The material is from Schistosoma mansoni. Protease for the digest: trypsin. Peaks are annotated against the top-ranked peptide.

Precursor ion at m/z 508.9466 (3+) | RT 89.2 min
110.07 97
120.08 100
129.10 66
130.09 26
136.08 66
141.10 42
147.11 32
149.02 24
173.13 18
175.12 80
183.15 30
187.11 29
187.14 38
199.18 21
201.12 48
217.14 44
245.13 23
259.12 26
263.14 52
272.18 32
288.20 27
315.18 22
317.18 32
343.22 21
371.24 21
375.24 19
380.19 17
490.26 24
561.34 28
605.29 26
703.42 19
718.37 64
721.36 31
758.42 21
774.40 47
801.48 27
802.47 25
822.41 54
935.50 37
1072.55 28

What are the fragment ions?
175.12 -> y1, 375.24 -> y3, 561.34 -> y5, 721.36 -> y6, 822.41 -> y7, 935.50 -> y8, 1072.55 -> y9, 703.42 -> b6, 245.13 -> y2-NH3, 183.15 -> a2, 380.19 -> int(IEH), 110.07 -> imm H

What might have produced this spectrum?
LPIEHLTC(cam)SVISR [99%]

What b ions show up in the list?
b6.